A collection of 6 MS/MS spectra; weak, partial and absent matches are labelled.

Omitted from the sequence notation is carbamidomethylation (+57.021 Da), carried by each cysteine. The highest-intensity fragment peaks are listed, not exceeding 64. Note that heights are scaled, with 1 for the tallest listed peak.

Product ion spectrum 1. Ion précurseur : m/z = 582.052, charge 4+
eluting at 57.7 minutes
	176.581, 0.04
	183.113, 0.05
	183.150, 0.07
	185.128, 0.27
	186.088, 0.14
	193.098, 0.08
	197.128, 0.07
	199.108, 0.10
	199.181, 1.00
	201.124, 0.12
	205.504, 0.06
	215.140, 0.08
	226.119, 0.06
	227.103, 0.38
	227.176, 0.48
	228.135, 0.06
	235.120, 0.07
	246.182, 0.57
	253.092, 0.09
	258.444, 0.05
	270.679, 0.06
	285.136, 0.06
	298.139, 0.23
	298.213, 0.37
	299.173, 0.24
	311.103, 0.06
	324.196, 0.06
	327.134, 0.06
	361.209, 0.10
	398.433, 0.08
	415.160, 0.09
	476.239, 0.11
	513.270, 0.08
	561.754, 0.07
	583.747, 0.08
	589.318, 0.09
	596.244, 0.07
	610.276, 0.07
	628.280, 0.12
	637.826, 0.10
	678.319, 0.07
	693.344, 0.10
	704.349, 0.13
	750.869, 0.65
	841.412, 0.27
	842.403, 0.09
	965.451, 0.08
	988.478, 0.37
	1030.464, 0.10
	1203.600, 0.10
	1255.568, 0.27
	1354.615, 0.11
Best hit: LIAINANDPEASKFHDIDDVK, 99%
Formula: C102H161N27O35
Theoretical neutral mass: 2324.1648 Da
Precursor neutral mass: 2324.179 Da
Explained peaks:
	176.581, 0.04 (unassigned)
	183.113, 0.05 (unassigned)
	183.150, 0.07 (unassigned)
	185.128, 0.27 (int IA)
	186.088, 0.14 (int NA)
	193.098, 0.08 (unassigned)
	197.128, 0.07 (unassigned)
	199.108, 0.10 (int PE-CO)
	199.181, 1.00 (a2)
	201.124, 0.12 (unassigned)
	205.504, 0.06 (unassigned)
	215.140, 0.08 (unassigned)
	226.119, 0.06 (unassigned)
	227.103, 0.38 (int PE)
	227.176, 0.48 (b2)
	228.135, 0.06 (int IN)
	235.120, 0.07 (unassigned)
	246.182, 0.57 (y2)
	253.092, 0.09 (int HD)
	258.444, 0.05 (unassigned)
	270.679, 0.06 (unassigned)
	285.136, 0.06 (int FH)
	298.139, 0.23 (int PEA)
	298.213, 0.37 (b3)
	299.173, 0.24 (int AIN)
	311.103, 0.06 (unassigned)
	324.196, 0.06 (unassigned)
	327.134, 0.06 (int NDP)
	361.209, 0.10 (y3)
	398.433, 0.08 (unassigned)
	415.160, 0.09 (int NAND)
	476.239, 0.11 (y4)
	513.270, 0.08 (int PEASK)
	561.754, 0.07 (unassigned)
	583.747, 0.08 (unassigned)
	589.318, 0.09 (y5)
	596.244, 0.07 (unassigned)
	610.276, 0.07 (unassigned)
	628.280, 0.12 (unassigned)
	637.826, 0.10 (y11++)
	678.319, 0.07 (unassigned)
	693.344, 0.10 (y12-H2O++)
	704.349, 0.13 (y6)
	750.869, 0.65 (y13++)
	841.412, 0.27 (y7)
	842.403, 0.09 (unassigned)
	965.451, 0.08 (unassigned)
	988.478, 0.37 (y8)
	1030.464, 0.10 (unassigned)
	1203.600, 0.10 (y10)
	1255.568, 0.27 (unassigned)
	1354.615, 0.11 (unassigned)

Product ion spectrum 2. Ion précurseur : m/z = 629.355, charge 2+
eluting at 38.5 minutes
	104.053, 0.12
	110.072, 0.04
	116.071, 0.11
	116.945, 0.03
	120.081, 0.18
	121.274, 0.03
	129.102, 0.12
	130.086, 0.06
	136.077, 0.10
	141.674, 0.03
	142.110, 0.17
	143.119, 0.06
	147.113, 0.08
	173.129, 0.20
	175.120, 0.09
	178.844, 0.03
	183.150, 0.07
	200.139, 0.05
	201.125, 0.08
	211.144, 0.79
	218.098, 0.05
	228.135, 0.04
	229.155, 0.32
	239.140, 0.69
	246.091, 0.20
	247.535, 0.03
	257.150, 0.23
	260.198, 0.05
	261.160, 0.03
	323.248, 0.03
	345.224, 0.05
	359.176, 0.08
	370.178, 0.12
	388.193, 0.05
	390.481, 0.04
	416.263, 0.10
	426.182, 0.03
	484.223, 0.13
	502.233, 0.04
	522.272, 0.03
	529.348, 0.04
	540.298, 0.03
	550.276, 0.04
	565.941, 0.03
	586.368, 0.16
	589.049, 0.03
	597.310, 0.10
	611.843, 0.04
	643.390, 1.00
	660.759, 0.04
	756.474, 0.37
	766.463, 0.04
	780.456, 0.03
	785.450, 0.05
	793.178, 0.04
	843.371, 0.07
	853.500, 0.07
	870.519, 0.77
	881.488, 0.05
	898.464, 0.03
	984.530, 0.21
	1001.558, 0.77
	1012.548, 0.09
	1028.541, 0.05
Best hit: [Acetyl]-TLMNLGGLAVAR, 99%
Formula: C54H96N16O16S
Theoretical neutral mass: 1256.6911 Da
Precursor neutral mass: 1256.695 Da
Explained peaks:
	104.053, 0.12 (M immonium)
	110.072, 0.04 (unassigned)
	116.071, 0.11 (a1)
	116.945, 0.03 (unassigned)
	120.081, 0.18 (unassigned)
	121.274, 0.03 (unassigned)
	129.102, 0.12 (unassigned)
	130.086, 0.06 (unassigned)
	136.077, 0.10 (unassigned)
	141.674, 0.03 (unassigned)
	142.110, 0.17 (unassigned)
	143.119, 0.06 (unassigned)
	147.113, 0.08 (unassigned)
	173.129, 0.20 (unassigned)
	175.120, 0.09 (y1)
	178.844, 0.03 (unassigned)
	183.150, 0.07 (unassigned)
	200.139, 0.05 (int NL-CO)
	201.125, 0.08 (unassigned)
	211.144, 0.79 (unassigned)
	218.098, 0.05 (int MN-CO)
	228.135, 0.04 (int NL)
	229.155, 0.32 (a2)
	239.140, 0.69 (b2-H2O)
	246.091, 0.20 (int MN)
	247.535, 0.03 (unassigned)
	257.150, 0.23 (b2)
	260.198, 0.05 (unassigned)
	261.160, 0.03 (unassigned)
	323.248, 0.03 (unassigned)
	345.224, 0.05 (y3)
	359.176, 0.08 (int LMN)
	370.178, 0.12 (b3-H2O)
	388.193, 0.05 (b3)
	390.481, 0.04 (unassigned)
	416.263, 0.10 (y4)
	426.182, 0.03 (unassigned)
	484.223, 0.13 (b4-H2O)
	502.233, 0.04 (b4)
	522.272, 0.03 (unassigned)
	529.348, 0.04 (y5)
	540.298, 0.03 (unassigned)
	550.276, 0.04 (unassigned)
	565.941, 0.03 (unassigned)
	586.368, 0.16 (y6)
	589.049, 0.03 (unassigned)
	597.310, 0.10 (b5-H2O)
	611.843, 0.04 (unassigned)
	643.390, 1.00 (y7)
	660.759, 0.04 (unassigned)
	756.474, 0.37 (y8)
	766.463, 0.04 (unassigned)
	780.456, 0.03 (unassigned)
	785.450, 0.05 (unassigned)
	793.178, 0.04 (unassigned)
	843.371, 0.07 (unassigned)
	853.500, 0.07 (y9-NH3)
	870.519, 0.77 (y9)
	881.488, 0.05 (unassigned)
	898.464, 0.03 (unassigned)
	984.530, 0.21 (y10-NH3)
	1001.558, 0.77 (y10)
	1012.548, 0.09 (b10)
	1028.541, 0.05 (unassigned)

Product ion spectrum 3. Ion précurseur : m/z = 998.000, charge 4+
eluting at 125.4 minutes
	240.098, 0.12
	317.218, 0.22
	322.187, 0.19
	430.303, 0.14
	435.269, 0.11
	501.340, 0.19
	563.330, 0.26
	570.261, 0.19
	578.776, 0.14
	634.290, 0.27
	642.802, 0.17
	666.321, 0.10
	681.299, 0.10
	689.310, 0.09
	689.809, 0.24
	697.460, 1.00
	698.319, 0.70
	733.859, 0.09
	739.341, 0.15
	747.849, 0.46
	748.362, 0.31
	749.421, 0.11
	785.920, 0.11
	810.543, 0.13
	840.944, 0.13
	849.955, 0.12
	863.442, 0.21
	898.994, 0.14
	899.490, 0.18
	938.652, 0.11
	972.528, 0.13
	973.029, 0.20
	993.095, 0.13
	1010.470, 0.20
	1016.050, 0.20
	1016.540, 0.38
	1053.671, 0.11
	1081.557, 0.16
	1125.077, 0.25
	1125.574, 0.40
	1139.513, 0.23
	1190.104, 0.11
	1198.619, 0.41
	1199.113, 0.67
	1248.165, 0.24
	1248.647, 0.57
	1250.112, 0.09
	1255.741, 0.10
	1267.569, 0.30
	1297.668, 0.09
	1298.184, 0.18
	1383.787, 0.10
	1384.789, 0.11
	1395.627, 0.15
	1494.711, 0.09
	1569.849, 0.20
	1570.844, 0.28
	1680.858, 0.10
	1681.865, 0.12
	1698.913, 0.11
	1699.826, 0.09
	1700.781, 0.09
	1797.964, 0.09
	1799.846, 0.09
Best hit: ALHLQGQDM[Oxidation]EQQVVFSMSFVQGEESNDKIPVALGLK, 99%
Formula: C174H278N46O57S2
Theoretical neutral mass: 3987.9710 Da
Precursor neutral mass: 3987.971 Da
Explained peaks:
	240.098, 0.12 (unassigned)
	317.218, 0.22 (y3)
	322.187, 0.19 (b3)
	430.303, 0.14 (y4)
	435.269, 0.11 (b4)
	501.340, 0.19 (y5)
	563.330, 0.26 (b5)
	570.261, 0.19 (b10++)
	578.776, 0.14 (unassigned)
	634.290, 0.27 (b11++)
	642.802, 0.17 (unassigned)
	666.321, 0.10 (unassigned)
	681.299, 0.10 (unassigned)
	689.310, 0.09 (b12-H2O++)
	689.809, 0.24 (b12-NH3++)
	697.460, 1.00 (y7)
	698.319, 0.70 (b12++)
	733.859, 0.09 (unassigned)
	739.341, 0.15 (b13-NH3++)
	747.849, 0.46 (b13++)
	748.362, 0.31 (unassigned)
	749.421, 0.11 (unassigned)
	785.920, 0.11 (unassigned)
	810.543, 0.13 (y8)
	840.944, 0.13 (y16-NH3++)
	849.955, 0.12 (unassigned)
	863.442, 0.21 (b8)
	898.994, 0.14 (y17++)
	899.490, 0.18 (y17++ isotope)
	938.652, 0.11 (y9)
	972.528, 0.13 (y18++)
	973.029, 0.20 (y18++ isotope)
	993.095, 0.13 (unassigned)
	1010.470, 0.20 (b9)
	1016.050, 0.20 (y19++)
	1016.540, 0.38 (unassigned)
	1053.671, 0.11 (y10)
	1081.557, 0.16 (y20++)
	1125.077, 0.25 (y21++)
	1125.574, 0.40 (y21++ isotope)
	1139.513, 0.23 (b10)
	1190.104, 0.11 (y22-NH3++)
	1198.619, 0.41 (y22++)
	1199.113, 0.67 (y22++ isotope)
	1248.165, 0.24 (y23++)
	1248.647, 0.57 (unassigned)
	1250.112, 0.09 (unassigned)
	1255.741, 0.10 (unassigned)
	1267.569, 0.30 (b11)
	1297.668, 0.09 (y24++)
	1298.184, 0.18 (unassigned)
	1383.787, 0.10 (y13)
	1384.789, 0.11 (y13 isotope)
	1395.627, 0.15 (b12)
	1494.711, 0.09 (b13)
	1569.849, 0.20 (y15)
	1570.844, 0.28 (y15 isotope)
	1680.858, 0.10 (y16-NH3)
	1681.865, 0.12 (y16-NH3 isotope)
	1698.913, 0.11 (unassigned)
	1699.826, 0.09 (unassigned)
	1700.781, 0.09 (unassigned)
	1797.964, 0.09 (unassigned)
	1799.846, 0.09 (unassigned)

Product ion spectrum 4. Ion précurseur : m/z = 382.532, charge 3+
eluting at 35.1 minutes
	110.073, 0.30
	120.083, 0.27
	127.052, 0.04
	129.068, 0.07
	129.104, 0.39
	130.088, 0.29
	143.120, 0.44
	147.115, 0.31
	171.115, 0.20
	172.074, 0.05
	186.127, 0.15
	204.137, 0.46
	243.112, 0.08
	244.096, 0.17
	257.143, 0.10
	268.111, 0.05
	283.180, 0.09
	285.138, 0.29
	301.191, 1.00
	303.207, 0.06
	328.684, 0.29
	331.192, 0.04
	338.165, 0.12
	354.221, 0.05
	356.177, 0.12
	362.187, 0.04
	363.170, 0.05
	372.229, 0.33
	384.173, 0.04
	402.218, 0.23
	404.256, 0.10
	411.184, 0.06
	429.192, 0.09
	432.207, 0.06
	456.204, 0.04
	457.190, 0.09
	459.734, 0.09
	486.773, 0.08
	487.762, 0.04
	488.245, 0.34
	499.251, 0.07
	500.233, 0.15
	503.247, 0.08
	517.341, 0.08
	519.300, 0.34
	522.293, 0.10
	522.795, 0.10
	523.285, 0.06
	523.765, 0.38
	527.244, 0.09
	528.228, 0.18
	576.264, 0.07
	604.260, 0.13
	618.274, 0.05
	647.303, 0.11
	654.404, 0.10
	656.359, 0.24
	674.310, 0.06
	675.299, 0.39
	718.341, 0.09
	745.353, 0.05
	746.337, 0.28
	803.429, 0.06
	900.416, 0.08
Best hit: VAGN[Deamidated]FHFAPGK, 99%
Formula: C54H76N14O14
Theoretical neutral mass: 1144.5665 Da
Precursor neutral mass: 1144.574 Da
Explained peaks:
	110.073, 0.30 (H immonium)
	120.083, 0.27 (F immonium)
	127.052, 0.04 (unassigned)
	129.068, 0.07 (int AG)
	129.104, 0.39 (y1-H2O)
	130.088, 0.29 (y1-NH3)
	143.120, 0.44 (a2)
	147.115, 0.31 (y1)
	171.115, 0.20 (b2)
	172.074, 0.05 (unassigned)
	186.127, 0.15 (y2-H2O)
	204.137, 0.46 (y2)
	243.112, 0.08 (unassigned)
	244.096, 0.17 (int AGN[Deamidated])
	257.143, 0.10 (int FH-CO)
	268.111, 0.05 (unassigned)
	283.180, 0.09 (y3-H2O)
	285.138, 0.29 (int FH)
	301.191, 1.00 (y3)
	303.207, 0.06 (unassigned)
	328.684, 0.29 (y6++)
	331.192, 0.04 (unassigned)
	338.165, 0.12 (unassigned)
	354.221, 0.05 (y4-H2O)
	356.177, 0.12 (int HFA)
	362.187, 0.04 (unassigned)
	363.170, 0.05 (unassigned)
	372.229, 0.33 (y4)
	384.173, 0.04 (unassigned)
	402.218, 0.23 (y7++)
	404.256, 0.10 (unassigned)
	411.184, 0.06 (unassigned)
	429.192, 0.09 (unassigned)
	432.207, 0.06 (int FHF)
	456.204, 0.04 (unassigned)
	457.190, 0.09 (int GN[Deamidated]FH)
	459.734, 0.09 (y8++)
	486.773, 0.08 (unassigned)
	487.762, 0.04 (unassigned)
	488.245, 0.34 (y9++)
	499.251, 0.07 (unassigned)
	500.233, 0.15 (unassigned)
	503.247, 0.08 (int FHFA)
	517.341, 0.08 (unassigned)
	519.300, 0.34 (y5)
	522.293, 0.10 (unassigned)
	522.795, 0.10 (unassigned)
	523.285, 0.06 (unassigned)
	523.765, 0.38 (y10++)
	527.244, 0.09 (unassigned)
	528.228, 0.18 (unassigned)
	576.264, 0.07 (unassigned)
	604.260, 0.13 (unassigned)
	618.274, 0.05 (unassigned)
	647.303, 0.11 (unassigned)
	654.404, 0.10 (unassigned)
	656.359, 0.24 (y6)
	674.310, 0.06 (unassigned)
	675.299, 0.39 (unassigned)
	718.341, 0.09 (unassigned)
	745.353, 0.05 (unassigned)
	746.337, 0.28 (unassigned)
	803.429, 0.06 (y7)
	900.416, 0.08 (unassigned)

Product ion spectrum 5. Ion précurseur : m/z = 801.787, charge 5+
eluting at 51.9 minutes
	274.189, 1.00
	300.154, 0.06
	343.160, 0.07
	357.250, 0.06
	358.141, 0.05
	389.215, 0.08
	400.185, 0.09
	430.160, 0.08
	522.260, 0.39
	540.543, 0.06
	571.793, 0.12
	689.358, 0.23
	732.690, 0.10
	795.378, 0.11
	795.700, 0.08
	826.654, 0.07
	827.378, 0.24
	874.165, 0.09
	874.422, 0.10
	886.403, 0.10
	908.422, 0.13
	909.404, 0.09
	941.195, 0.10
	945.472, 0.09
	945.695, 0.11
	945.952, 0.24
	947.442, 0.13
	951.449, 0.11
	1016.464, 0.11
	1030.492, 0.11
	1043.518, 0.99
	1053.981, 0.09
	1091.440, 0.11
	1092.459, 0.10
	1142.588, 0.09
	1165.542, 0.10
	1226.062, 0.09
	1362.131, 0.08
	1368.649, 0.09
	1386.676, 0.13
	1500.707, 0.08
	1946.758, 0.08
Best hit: NIDGIGDQEVIKPEN[Deamidated]GEHQDSTLKEDVPEQGKDDVR, 60%; or NIDGIGDQEVIKPENGEHQ[Deamidated]DSTLKEDVPEQGKDDVR, 30%
Positional isomers that this scan does not fully resolve.
Precursor neutral mass: 4003.899 Da
Explained peaks (best match):
	274.189, 1.00 (y2)
	300.154, 0.06 (unassigned)
	343.160, 0.07 (b3)
	357.250, 0.06 (unassigned)
	358.141, 0.05 (unassigned)
	389.215, 0.08 (y3)
	400.185, 0.09 (b4)
	430.160, 0.08 (int GDQE)
	522.260, 0.39 (y9++)
	540.543, 0.06 (unassigned)
	571.793, 0.12 (y10++)
	689.358, 0.23 (y6)
	732.690, 0.10 (y19+++)
	795.378, 0.11 (b8-H2O)
	795.700, 0.08 (unassigned)
	826.654, 0.07 (unassigned)
	827.378, 0.24 (unassigned)
	874.165, 0.09 (unassigned)
	874.422, 0.10 (unassigned)
	886.403, 0.10 (unassigned)
	908.422, 0.13 (y24+++)
	909.404, 0.09 (unassigned)
	941.195, 0.10 (unassigned)
	945.472, 0.09 (unassigned)
	945.695, 0.11 (unassigned)
	945.952, 0.24 (unassigned)
	947.442, 0.13 (unassigned)
	951.449, 0.11 (unassigned)
	1016.464, 0.11 (unassigned)
	1030.492, 0.11 (unassigned)
	1043.518, 0.99 (y9)
	1053.981, 0.09 (unassigned)
	1091.440, 0.11 (unassigned)
	1092.459, 0.10 (unassigned)
	1142.588, 0.09 (y10)
	1165.542, 0.10 (unassigned)
	1226.062, 0.09 (unassigned)
	1362.131, 0.08 (y24++)
	1368.649, 0.09 (y12-H2O)
	1386.676, 0.13 (y12)
	1500.707, 0.08 (unassigned)
	1946.758, 0.08 (unassigned)

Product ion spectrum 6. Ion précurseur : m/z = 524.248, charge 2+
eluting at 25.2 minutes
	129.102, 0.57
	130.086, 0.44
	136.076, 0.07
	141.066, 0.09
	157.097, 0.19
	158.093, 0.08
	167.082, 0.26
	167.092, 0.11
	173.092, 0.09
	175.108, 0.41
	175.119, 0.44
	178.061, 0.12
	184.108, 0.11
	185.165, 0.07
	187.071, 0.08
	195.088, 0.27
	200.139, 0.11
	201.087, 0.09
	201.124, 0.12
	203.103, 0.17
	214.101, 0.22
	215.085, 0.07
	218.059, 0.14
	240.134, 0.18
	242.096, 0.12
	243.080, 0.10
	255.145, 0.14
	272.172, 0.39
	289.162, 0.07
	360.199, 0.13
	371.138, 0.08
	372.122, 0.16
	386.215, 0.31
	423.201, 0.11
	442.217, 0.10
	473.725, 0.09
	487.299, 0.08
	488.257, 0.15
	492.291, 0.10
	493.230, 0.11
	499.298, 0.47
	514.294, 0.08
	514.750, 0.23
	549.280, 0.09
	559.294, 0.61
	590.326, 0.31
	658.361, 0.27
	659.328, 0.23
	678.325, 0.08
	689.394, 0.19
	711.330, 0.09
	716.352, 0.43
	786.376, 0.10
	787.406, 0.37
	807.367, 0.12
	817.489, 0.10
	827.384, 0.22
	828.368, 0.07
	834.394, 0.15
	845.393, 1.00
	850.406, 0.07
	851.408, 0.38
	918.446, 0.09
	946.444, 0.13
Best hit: Q[Deamidated]MEVAQANR, 85%; or QMEVAQANR picked at isotope +1, 10%
The extra dalton could be deamidation or an isotope peak.
Formula: C41H70N14O16S
Theoretical neutral mass: 1046.4815 Da
Precursor neutral mass: 1046.481 Da
Explained peaks (best match):
	129.102, 0.57 (unassigned)
	130.086, 0.44 (unassigned)
	136.076, 0.07 (unassigned)
	141.066, 0.09 (unassigned)
	157.097, 0.19 (unassigned)
	158.093, 0.08 (y1-NH3)
	167.082, 0.26 (unassigned)
	167.092, 0.11 (unassigned)
	173.092, 0.09 (unassigned)
	175.108, 0.41 (unassigned)
	175.119, 0.44 (y1)
	178.061, 0.12 (unassigned)
	184.108, 0.11 (unassigned)
	185.165, 0.07 (unassigned)
	187.071, 0.08 (unassigned)
	195.088, 0.27 (unassigned)
	200.139, 0.11 (unassigned)
	201.087, 0.09 (unassigned)
	201.124, 0.12 (unassigned)
	203.103, 0.17 (unassigned)
	214.101, 0.22 (unassigned)
	215.085, 0.07 (unassigned)
	218.059, 0.14 (unassigned)
	240.134, 0.18 (unassigned)
	242.096, 0.12 (unassigned)
	243.080, 0.10 (b2-H2O)
	255.145, 0.14 (unassigned)
	272.172, 0.39 (unassigned)
	289.162, 0.07 (y2)
	360.199, 0.13 (y3)
	371.138, 0.08 (unassigned)
	372.122, 0.16 (b3-H2O)
	386.215, 0.31 (unassigned)
	423.201, 0.11 (unassigned)
	442.217, 0.10 (unassigned)
	473.725, 0.09 (unassigned)
	487.299, 0.08 (unassigned)
	488.257, 0.15 (y4)
	492.291, 0.10 (unassigned)
	493.230, 0.11 (unassigned)
	499.298, 0.47 (unassigned)
	514.294, 0.08 (unassigned)
	514.750, 0.23 (unassigned)
	549.280, 0.09 (unassigned)
	559.294, 0.61 (y5)
	590.326, 0.31 (unassigned)
	658.361, 0.27 (y6)
	659.328, 0.23 (unassigned)
	678.325, 0.08 (unassigned)
	689.394, 0.19 (unassigned)
	711.330, 0.09 (unassigned)
	716.352, 0.43 (unassigned)
	786.376, 0.10 (unassigned)
	787.406, 0.37 (y7)
	807.367, 0.12 (unassigned)
	817.489, 0.10 (unassigned)
	827.384, 0.22 (unassigned)
	828.368, 0.07 (unassigned)
	834.394, 0.15 (unassigned)
	845.393, 1.00 (unassigned)
	850.406, 0.07 (unassigned)
	851.408, 0.38 (unassigned)
	918.446, 0.09 (y8)
	946.444, 0.13 (unassigned)
Likely interfering peptide: TTEGCLNPR, 2+, precursor 524.25. Ions: b2 203.103, y2 272.172, y3 386.215, y4 499.298, y5 659.328, y6 716.352, y7 845.393, y8 946.444

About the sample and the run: Source species: Homo sapiens. Proteolysis was carried out with trypsin. Ion dissociation was performed by HCD.